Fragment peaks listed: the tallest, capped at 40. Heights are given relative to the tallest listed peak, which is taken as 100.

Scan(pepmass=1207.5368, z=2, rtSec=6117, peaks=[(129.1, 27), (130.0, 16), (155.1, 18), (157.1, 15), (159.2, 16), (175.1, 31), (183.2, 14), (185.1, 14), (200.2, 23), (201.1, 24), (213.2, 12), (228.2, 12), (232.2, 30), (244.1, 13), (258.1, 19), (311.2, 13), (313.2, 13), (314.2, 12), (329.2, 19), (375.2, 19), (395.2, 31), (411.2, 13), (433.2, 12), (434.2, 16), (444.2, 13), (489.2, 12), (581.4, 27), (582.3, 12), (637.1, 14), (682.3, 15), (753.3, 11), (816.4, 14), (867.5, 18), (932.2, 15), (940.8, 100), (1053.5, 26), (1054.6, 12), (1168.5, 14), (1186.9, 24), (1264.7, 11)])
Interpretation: GANSFGPPSISTEDWNATWYGR with an M+1 precursor, probability 90%
Modifications: none
Chemical formula: C108H149N29O35
Explained intensity: 52%
Backbone bonds with an ion: 11 of 21
Order not fixed by the main ion series: G1-A2, N3-G6, P7-E13
Annotated peaks:
y16++: 940.8
y1: 175.1
y3: 395.2
y2: 232.2
b2: 129.1
y4: 581.4
y8: 1053.5
y7: 867.5
imm. W: 159.2
y5: 682.3
y1-H2O: 157.1
y9: 1168.5
b4-NH3: 313.2
y8 iso1: 1054.6
y4 iso1: 582.3
y6: 753.3

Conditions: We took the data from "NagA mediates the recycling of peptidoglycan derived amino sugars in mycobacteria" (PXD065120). The sample was sourced from Mycolicibacterium smegmatis. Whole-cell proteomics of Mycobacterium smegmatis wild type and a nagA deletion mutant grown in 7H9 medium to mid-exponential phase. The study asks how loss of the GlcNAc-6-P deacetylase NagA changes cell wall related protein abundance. Cells grown in 7H9 to OD600 0.8, lysed by lysozyme, bead-beating and sonication; proteins run briefly on SDS-PAGE, in-gel trypsin digestion; nanoLC on Orbitrap Fusion, HCD, label-free. Sample conditions: material: whole cells; medium: Middlebrook 7H9; time: mid-exponential phase (OD600 0.8); genotype: wild type. Enzymatic digestion was performed using trypsin. Source instrument: Orbitrap Fusion. MS2 resolution: low (0.5 m/z tolerance).